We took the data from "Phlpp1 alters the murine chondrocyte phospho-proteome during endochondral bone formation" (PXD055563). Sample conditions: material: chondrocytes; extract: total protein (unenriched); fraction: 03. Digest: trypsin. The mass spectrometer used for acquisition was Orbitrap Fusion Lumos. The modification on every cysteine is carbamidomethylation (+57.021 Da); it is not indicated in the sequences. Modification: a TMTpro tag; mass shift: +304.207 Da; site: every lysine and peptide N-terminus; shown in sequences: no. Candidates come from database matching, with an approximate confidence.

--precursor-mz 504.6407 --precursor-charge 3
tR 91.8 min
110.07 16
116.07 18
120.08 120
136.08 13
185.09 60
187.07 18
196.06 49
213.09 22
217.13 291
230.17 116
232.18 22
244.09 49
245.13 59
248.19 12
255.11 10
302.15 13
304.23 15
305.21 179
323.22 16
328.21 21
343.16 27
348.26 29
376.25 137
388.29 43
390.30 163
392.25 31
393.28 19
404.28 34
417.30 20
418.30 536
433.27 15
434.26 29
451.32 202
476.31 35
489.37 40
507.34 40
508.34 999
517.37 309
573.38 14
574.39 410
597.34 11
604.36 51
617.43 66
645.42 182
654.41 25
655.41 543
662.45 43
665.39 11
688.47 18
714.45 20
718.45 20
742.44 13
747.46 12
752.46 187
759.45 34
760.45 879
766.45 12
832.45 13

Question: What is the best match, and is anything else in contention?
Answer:
1. LVGADPFGK, high

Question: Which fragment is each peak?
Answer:
120.08	imm(F)
185.09	int. DP-CO
187.07	int. AD
213.09	int. DP
217.13	int. PF-CO
244.09	int. GAD
245.13	int. PF
302.15	int. PFG
305.21	whole tag
328.21	y3 2+
343.16	int. VGAD
390.30	a1
418.30	b1
451.32	y1
489.37	a2
508.34	y2
517.37	b2
574.39	b3
617.43	a4
645.42	b4
655.41	y3
742.44	b5-H2O
752.46	y4
760.45	b5

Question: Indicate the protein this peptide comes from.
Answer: Procollagen galactosyltransferase 2 (Colgalt2, Q6NVG7), residues 509 to 517.

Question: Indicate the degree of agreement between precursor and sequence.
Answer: Referenced to the computed m/z of 504.6408, the error is -0.1 ppm.

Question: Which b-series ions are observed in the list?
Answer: b1, b2, b3, b4 and b5.